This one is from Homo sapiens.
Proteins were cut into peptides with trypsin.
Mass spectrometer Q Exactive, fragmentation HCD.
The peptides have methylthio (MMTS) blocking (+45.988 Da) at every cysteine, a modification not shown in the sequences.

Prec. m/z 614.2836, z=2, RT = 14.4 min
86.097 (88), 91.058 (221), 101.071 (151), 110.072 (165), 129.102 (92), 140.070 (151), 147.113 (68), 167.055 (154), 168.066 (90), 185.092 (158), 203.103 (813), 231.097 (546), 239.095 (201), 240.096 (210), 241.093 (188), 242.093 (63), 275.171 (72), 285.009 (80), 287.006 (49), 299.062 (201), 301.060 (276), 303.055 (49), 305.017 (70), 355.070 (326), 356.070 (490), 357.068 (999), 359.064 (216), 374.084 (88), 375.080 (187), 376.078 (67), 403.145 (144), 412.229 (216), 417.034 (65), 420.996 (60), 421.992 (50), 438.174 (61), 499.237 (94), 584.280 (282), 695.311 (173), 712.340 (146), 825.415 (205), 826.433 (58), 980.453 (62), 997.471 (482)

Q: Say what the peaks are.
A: 86.10 = L/I immonium, 101.07 = Q immonium, 110.07 = H immonium, 129.10 = y1-H2O+, 147.11 = y1+, 203.10 = a2+, 231.10 = b2+, 275.17 = y2+, 403.15 = b4+, 412.23 = y3+, 438.17 = int(QGDH), 499.24 = y9++, 584.28 = y5+, 695.31 = y6-NH3+, 712.34 = y6+, 825.42 = y7+, 980.45 = y9-NH3+, 997.47 = y9+

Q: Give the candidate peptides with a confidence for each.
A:
* TEGDLQGDHQK (0.99)

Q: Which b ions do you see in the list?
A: b2 and b4.